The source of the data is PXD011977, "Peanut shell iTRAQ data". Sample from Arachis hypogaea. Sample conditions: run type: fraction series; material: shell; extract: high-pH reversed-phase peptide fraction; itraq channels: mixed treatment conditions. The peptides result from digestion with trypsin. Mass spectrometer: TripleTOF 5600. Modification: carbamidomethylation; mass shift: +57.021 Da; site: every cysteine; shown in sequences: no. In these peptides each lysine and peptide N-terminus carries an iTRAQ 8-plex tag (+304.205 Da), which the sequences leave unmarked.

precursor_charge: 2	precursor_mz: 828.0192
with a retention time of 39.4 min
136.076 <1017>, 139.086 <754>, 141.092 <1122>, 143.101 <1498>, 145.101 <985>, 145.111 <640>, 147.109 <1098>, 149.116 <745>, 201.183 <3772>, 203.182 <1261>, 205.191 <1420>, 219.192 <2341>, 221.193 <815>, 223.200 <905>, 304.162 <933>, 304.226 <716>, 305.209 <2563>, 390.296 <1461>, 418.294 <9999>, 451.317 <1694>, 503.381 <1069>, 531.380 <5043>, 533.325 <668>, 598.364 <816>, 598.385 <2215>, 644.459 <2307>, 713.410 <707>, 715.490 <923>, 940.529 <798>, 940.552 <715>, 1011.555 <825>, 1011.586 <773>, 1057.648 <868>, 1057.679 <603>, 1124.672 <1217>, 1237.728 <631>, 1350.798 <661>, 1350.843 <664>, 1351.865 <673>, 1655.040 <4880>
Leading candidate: LILAGGLDFK (99%)
Mods: only the fixed ones | Elemental formula: C64[13C]14H131N17[15N]2O19 | Precursor error: -2.4 ppm | Share of listed intensity explained: 51% | Backbone bonds with an ion: 7 of 9 | Order not fixed by the main ion series: G5-L7
Fragment matches:
305.209 → intact tag
390.296 → a1
418.294 → b1
451.317 → y1
503.381 → a2
531.380 → b2
598.385 → y2
644.459 → b3
713.410 → y3
715.490 → b4
940.529 → y6
1011.586 → y7
1057.648 → b8
1124.672 → y8
1237.728 → y9